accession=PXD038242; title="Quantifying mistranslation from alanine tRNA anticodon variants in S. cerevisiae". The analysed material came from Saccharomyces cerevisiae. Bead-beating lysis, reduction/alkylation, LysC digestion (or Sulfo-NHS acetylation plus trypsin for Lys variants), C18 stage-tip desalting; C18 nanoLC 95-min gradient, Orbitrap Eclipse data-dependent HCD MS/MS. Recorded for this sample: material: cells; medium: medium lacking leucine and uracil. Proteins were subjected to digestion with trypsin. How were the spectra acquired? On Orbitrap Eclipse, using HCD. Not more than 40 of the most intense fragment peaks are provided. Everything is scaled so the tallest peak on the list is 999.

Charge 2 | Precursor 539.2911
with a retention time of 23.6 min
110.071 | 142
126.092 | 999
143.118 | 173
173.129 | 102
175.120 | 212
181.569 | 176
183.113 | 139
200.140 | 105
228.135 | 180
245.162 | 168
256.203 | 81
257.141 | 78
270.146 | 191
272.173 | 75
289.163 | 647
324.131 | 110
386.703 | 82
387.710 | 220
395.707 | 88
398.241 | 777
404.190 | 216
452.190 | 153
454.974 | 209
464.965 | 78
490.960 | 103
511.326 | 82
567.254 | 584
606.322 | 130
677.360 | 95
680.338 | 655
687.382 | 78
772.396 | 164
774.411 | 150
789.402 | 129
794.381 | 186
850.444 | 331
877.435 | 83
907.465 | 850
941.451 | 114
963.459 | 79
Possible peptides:
1. K[+42.0106]GK[+42.0106]LYDNR [0.90]
Elemental formula: C47H76N14O15; Calculated monoisotopic mass: 1076.5615 Da; Share of listed intensity explained: 66%; Bonds covered: 7 of 7; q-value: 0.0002; From protein: Vacuolar amino acid transporter 5 (AVT5, P38176); Order taken from the database: none
Identified fragments: 175.120 (y1) | 289.163 (y2) | 404.190 (y3) | 567.254 (y4) | 680.338 (y5) | 850.444 (y6) | 907.465 (y7) | 228.135 (b2) | 398.241 (b3) | 511.326 (b4) | 772.396 (b6-NH3) | 386.703 (b6-NH3 2+) | 143.118 (a1) | 200.140 (a2) | 126.092 (imm K(ac)-NH3)